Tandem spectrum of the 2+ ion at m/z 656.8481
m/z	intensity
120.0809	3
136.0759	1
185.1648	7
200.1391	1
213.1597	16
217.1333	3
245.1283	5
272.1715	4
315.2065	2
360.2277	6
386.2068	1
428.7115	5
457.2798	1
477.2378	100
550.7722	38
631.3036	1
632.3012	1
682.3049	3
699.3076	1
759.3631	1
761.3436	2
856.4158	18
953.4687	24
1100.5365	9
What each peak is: 477.2378 y9^2, 550.7722 y10^2, 953.4687 y9, 856.4158 y8, 213.1597 b2, 1100.5365 y10, 185.1648 a2, 360.2277 b3, 428.7115 y8^2, 245.1283 int FP, 272.1715 y2, 217.1333 int FP-28, 120.0809 F immonium, 759.3631 y7, 457.2798 b4, 631.3036 y5
Candidate sequences:
1. VIFPPGATEEPR [99%]
Mods: none
Calculated monoisotopic mass: 1311.6823 Da
Matched intensity: 95%
Residues whose order the peaks leave open: V1-I2, G6-A7, T8-E10, P11-R12

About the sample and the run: Sample conditions: run type: standard. Spectra were acquired by HCD fragmentation. These are synthetic peptides, not a digest.